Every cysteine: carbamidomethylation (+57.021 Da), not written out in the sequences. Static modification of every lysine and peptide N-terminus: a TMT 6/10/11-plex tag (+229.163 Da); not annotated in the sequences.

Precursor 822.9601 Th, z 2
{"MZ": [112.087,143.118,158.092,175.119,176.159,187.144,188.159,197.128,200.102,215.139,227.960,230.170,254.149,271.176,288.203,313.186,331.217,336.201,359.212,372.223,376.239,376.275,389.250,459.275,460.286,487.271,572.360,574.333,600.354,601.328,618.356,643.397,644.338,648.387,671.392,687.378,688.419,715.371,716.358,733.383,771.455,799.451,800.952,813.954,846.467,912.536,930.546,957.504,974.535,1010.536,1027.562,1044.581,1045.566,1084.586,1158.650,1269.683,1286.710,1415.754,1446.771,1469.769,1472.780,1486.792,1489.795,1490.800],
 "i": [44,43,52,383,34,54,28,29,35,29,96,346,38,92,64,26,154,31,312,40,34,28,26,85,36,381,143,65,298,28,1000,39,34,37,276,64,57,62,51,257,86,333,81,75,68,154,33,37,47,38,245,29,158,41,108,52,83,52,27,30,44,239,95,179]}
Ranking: {"EQLAQLN[+0.9840]GTATLR": "99%"}
Mods: deamidation on N7
Elemental formula: C67[13C]4H122N19[15N]O24
Theoretical neutral mass: 1643.9045 Da
Error: +0.7 ppm
Intensity explained: 81%
Bonds covered: 12 of 12
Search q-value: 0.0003
From protein: non-specific serine/threonine protein kinase (sti, M9PI41)
Protein's organism: Drosophila melanogaster
Order taken from the database: none
Ion assignments: 175.119 -> y1 | 288.203 -> y2 | 389.250 -> y3 | 460.286 -> y4 | 618.356 -> y6 | 733.383 -> y7 | 846.467 -> y8 | 974.535 -> y9 | 1045.566 -> y10 | 1158.650 -> y11 | 1286.710 -> y12 | 359.212 -> b1 | 487.271 -> b2 | 600.354 -> b3 | 671.392 -> b4 | 799.451 -> b5 | 912.536 -> b6 | 1027.562 -> b7 | 1084.586 -> b8 | 158.092 -> y1-NH3 | 271.176 -> y2-NH3 | 372.223 -> y3-NH3 | 601.328 -> y6-NH3 | 715.371 -> y7-H2O | 716.358 -> y7-NH3 | 957.504 -> y9-NH3 | 1269.683 -> y12-NH3 | 1010.536 -> b7-NH3 | 331.217 -> a1 | 459.275 -> a2 | 572.360 -> a3 | 643.397 -> a4 | 771.455 -> a5 | 813.954 -> prec-H2O^2 | 187.144 -> internal TL-CO | 197.128 -> internal TL-H2O | 200.102 -> internal AQ | 215.139 -> internal TL | 313.186 -> internal QLA | 112.087 -> R-NH3 immonium | 230.170 -> whole tag

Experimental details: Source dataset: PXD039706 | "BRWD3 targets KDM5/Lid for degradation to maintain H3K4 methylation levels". The sample was obtained from Drosophila melanogaster. Recorded for this sample: material: embryos; time: 18-24 h after egg laying; extract: anti-HA immunoprecipitation; mixed conditions: BRWD3-HA IP and Oregon-R control IP, 3 replicates each. Proteolysis: trypsin. Fragmentation by HCD; spectra measured on Orbitrap Fusion.